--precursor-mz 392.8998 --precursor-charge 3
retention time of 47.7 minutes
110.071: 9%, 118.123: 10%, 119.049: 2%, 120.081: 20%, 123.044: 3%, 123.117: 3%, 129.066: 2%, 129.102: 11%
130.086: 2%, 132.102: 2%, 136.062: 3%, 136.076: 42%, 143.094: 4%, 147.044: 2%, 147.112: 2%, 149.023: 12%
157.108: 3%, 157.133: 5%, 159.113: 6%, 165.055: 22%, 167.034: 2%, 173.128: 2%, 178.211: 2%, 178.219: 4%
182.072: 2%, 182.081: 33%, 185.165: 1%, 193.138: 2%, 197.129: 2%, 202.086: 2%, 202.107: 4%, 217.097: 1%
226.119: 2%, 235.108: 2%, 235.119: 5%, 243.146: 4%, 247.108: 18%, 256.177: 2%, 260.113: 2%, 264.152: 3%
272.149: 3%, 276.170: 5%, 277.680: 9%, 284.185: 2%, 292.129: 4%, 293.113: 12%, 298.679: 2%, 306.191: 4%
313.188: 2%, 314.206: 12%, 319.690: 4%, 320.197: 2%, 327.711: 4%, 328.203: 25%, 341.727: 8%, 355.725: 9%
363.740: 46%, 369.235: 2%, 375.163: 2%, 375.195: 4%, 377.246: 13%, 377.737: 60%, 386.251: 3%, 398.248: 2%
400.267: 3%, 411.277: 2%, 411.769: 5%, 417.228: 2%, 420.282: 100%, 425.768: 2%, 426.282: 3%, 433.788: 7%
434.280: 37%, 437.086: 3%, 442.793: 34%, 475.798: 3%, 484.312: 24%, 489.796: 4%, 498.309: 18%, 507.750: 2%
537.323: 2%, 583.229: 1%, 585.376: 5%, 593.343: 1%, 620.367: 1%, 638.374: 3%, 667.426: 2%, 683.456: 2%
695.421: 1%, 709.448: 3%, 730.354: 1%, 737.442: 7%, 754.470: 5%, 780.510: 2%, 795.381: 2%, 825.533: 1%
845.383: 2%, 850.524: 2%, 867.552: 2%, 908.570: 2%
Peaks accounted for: 182.081 (y1 +Y) | 398.248 (b3 +RQI) | 277.680 (b4++ +R) | 328.203 (b5++ +T) | 754.470 (b6 +V) | 377.737 (b6++) | 867.552 (b7 +I) | 434.280 (b7++) | 498.309 (b8++ +Q) | 292.129 (y2-H2O) | 293.113 (y2-NH3) | 537.323 (b4-NH3) | 638.374 (b5-NH3) | 319.690 (b5-NH3++) | 737.442 (b6-NH3) | 850.524 (b7-NH3) | 425.768 (b7-NH3++) | 489.796 (b8-NH3++) | 314.206 (int(TVI)) | 136.076 (Y immonium)
Shortlist:
* RQIRTVIQY | 90%
Theoretical neutral mass: 1175.6775 Da | Backbone bonds with an ion: 6 of 8 | Measured neutral mass: 1175.678 Da | Order not shown by the fragments: R1-I3

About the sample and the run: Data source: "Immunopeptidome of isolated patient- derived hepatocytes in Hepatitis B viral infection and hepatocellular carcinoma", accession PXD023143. Taxonomy: Homo sapiens. Sample preparation did not include digestion with a protease. Fragmentation: HCD; instrument: Orbitrap Fusion Lumos.